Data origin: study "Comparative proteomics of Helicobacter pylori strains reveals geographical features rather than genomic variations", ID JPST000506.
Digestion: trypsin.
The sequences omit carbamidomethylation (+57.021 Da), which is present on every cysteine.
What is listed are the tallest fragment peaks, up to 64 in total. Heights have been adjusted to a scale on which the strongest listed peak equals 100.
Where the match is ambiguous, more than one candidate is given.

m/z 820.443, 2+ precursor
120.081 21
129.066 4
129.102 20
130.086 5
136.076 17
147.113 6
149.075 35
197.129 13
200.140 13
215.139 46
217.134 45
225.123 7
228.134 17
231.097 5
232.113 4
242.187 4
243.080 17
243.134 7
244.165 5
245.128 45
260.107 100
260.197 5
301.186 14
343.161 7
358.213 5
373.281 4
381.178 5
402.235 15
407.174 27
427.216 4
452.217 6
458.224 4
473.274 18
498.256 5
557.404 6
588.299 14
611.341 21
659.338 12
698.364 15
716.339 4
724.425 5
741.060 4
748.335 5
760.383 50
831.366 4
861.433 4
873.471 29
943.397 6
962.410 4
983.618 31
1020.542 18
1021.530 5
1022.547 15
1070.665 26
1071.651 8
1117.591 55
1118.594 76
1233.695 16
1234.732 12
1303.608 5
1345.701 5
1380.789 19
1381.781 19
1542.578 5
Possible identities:
* MQFYSPSELALIIK (near certain, 99%)
Mods: none
Bond coverage: 8 of 13
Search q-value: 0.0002
Observed mass: 1638.871 Da
Fragment matches:
260.11  b(2)
983.62  y(9)
407.17  b(3)
1070.67  y(10)
120.08  immonium F
611.34  internal-PSELAL
129.10  y(1)-H2O
1381.78  y(12) isotope
1380.79  y(12)
243.08  b(2)-NH3
136.08  immonium Y
1233.70  y(11)
1071.65  y(10) isotope
557.40  y(5)
147.11  y(1)
498.26  internal-PSELA
130.09  y(1)-NH3
260.20  y(2)
373.28  y(3)
427.22  internal-PSEL
232.11  a(2)
242.19  y(2)-H2O